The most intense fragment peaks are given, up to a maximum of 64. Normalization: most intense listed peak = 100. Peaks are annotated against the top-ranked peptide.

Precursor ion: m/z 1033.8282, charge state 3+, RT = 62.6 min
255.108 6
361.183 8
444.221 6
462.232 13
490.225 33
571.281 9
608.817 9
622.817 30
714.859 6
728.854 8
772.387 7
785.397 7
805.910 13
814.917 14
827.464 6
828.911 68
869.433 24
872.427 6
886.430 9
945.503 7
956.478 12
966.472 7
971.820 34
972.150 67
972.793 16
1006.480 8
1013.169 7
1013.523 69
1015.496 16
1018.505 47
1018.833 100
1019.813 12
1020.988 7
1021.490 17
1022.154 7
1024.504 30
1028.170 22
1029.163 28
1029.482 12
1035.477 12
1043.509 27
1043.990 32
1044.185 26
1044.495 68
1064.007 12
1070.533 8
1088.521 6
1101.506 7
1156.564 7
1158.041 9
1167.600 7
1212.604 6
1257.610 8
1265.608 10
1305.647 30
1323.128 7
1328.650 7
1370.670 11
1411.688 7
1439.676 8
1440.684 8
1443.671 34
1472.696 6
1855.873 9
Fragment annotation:
y3: 361.183
y4: 490.225
y10: 1088.521
y11++: 622.817
y13++: 728.854
y14++: 785.397
y15++: 828.911
y16++: 886.430
y18++: 1043.990
y19++: 1101.506
y20++: 1158.041
b5: 571.281
b9: 1013.523
b11: 1328.650
b12: 1443.671
b16: 1855.873
b17++: 1006.480
b18++: 1064.007
b21++: 1212.604
b23++: 1305.647
y9-NH3: 956.478
y13-NH3: 1439.676
y18-NH3++: 1035.477
p-NH3+++: 1028.170
y18++ isotope: 1044.495
y13-NH3 isotope: 1440.684
ID: GELRDTILDWEDSLPDRDLALADEAS[Formyl]R 85% / other 15%
Elemental formula: C131H207N37O50; Calculated monoisotopic mass: 3098.4793 Da; Precursor mass error: -5.3 ppm; Intensity explained: 45%; Bond coverage: 14 of 26; Protein match: NAD-dependent protein deacylase sirtuin-6 (SIRT6, Q8N6T7); Protein's organism: Homo sapiens

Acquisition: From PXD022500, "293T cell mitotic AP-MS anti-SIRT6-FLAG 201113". Origin (species): Homo sapiens. Sample details: strain: HEK293T; material: cells; treatment: paclitaxel (mitotic arrest); time: mitosis; medium: DMEM with 10% fetal bovine serum; extract: anti-FLAG immunoprecipitation, in-gel digest. The sample was digested using trypsin. For these measurements the instrument was Q Exactive HF and fragmentation was done by HCD.